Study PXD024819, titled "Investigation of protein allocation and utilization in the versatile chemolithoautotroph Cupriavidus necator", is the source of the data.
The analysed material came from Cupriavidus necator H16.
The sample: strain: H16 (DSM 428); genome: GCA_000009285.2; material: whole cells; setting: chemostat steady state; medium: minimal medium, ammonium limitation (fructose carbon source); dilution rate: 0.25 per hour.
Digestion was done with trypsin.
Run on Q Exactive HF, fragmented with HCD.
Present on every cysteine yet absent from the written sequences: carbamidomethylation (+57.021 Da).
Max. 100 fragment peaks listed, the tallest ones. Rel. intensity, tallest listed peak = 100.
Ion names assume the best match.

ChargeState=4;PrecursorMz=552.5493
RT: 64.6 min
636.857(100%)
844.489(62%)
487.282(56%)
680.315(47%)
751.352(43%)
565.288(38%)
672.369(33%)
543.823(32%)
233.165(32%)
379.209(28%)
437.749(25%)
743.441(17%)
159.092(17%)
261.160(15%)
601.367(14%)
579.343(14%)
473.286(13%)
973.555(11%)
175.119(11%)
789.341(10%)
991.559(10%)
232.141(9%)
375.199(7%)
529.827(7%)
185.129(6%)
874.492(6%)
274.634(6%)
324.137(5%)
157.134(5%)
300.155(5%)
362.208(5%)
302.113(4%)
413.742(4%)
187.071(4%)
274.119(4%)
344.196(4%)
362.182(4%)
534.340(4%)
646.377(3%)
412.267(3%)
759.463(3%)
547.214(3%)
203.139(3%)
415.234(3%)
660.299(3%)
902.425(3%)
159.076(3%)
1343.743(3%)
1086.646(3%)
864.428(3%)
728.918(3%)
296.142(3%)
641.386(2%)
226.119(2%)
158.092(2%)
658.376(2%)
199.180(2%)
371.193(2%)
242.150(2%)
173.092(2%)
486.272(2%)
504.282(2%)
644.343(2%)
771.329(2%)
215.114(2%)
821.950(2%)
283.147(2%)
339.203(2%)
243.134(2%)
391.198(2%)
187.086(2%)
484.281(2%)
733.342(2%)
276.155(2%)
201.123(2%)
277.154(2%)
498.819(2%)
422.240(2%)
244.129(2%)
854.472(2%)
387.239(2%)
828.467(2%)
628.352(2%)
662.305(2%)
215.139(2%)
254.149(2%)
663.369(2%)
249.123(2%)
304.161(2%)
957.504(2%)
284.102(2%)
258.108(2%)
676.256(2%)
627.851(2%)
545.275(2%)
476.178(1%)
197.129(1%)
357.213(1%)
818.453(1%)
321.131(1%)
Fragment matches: a2 157.134; y1-NH3 158.092; int. AD-CO 159.076; imm(W) 159.092; y1 175.119; b2 185.129; int. AD 187.071; y2-NH3 215.114; y2 232.141; int. ADA 258.108; int. DW-CO 274.119; y4-NH3²⁺ 274.634; y4²⁺ 283.147; int. IAD 300.155; int. DW 302.113; y3-NH3 362.182; int. IADA 371.193; y3 379.209; b4 412.267; b8²⁺ 437.749; b9²⁺ 487.282; b10²⁺ 543.823; y4 565.288; b11²⁺ 579.343; b12-H2O²⁺ 627.851; b12-H2O²⁺ isotope 628.352; b12²⁺ 636.857; b6 646.377; y5-H2O 662.305; b13-H2O²⁺ 663.369; b13²⁺ 672.369; y5 680.315; b14²⁺ 728.918; y6-H2O 733.342; y6 751.352; b7 759.463; b16²⁺ 821.950; y7 864.428; b8 874.492; b9 973.555; b10 1086.646; b13 1343.743
Top candidate: LAARPHLDVIADALADWFGR - 99%
Error: +1.5 ppm | Backbone bonds with an ion: 16 of 19 | Observed mass: 2206.168 Da | Residues the ladder does not order: L1-A2, A3-R4, P5-H6